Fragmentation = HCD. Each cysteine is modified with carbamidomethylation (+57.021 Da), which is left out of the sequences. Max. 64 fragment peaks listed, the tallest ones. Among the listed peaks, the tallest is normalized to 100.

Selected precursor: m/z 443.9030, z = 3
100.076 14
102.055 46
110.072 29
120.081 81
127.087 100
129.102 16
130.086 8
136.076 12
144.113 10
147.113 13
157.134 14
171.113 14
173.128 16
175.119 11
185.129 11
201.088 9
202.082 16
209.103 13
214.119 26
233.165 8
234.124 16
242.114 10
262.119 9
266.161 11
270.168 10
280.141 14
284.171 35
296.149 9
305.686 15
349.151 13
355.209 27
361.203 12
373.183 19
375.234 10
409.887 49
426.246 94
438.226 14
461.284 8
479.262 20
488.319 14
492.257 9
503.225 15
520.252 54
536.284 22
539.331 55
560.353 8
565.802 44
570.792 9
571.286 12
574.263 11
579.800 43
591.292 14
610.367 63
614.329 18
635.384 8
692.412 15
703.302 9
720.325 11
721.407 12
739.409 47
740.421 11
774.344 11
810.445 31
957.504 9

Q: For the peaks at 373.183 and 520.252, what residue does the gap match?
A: Subtraction gives 147.069, which matches the residue mass of phenylalanine (F) (147.068).

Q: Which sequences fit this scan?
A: [Carbamyl]-KSNFAEALAAHK
Match probability: 99%

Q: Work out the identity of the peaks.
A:
m/z 102.055: imm E
m/z 110.072: imm H
m/z 120.081: imm F
m/z 129.102: y1-H2O
m/z 130.086: y1-NH3
m/z 144.113: a1
m/z 147.113: y1
m/z 157.134: internal-AL-CO
m/z 185.129: internal-AL
m/z 201.088: internal-AE
m/z 202.082: internal-SN
m/z 209.103: internal-AH
m/z 234.124: internal-NF-CO
m/z 242.114: b2-NH3
m/z 262.119: internal-NF
m/z 266.161: y2-H2O
m/z 270.168: y5 2+
m/z 280.141: internal-AAH
m/z 284.171: y2
m/z 296.149: b5 2+
m/z 305.686: y6 2+
m/z 349.151: internal-SNF
m/z 355.209: y3
m/z 361.203: y7-H2O 2+
m/z 373.183: b3
m/z 426.246: y4
m/z 438.226: precursor-NH3 3+
m/z 479.262: y9 2+
m/z 492.257: a4
m/z 503.225: b4-NH3
m/z 520.252: b4
m/z 536.284: y10 2+
m/z 539.331: y5
m/z 570.792: y11-H2O 2+
m/z 571.286: y11-NH3 2+
m/z 574.263: b5-NH3
m/z 579.800: y11 2+
m/z 591.292: b5
m/z 610.367: y6
m/z 703.302: b6-NH3
m/z 720.325: b6
m/z 721.407: y7-H2O
m/z 739.409: y7
m/z 774.344: b7-NH3
m/z 810.445: y8

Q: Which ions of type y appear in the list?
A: y1, y2, y3, y4, y5, y6, y7, y8, y9, y10 and y11.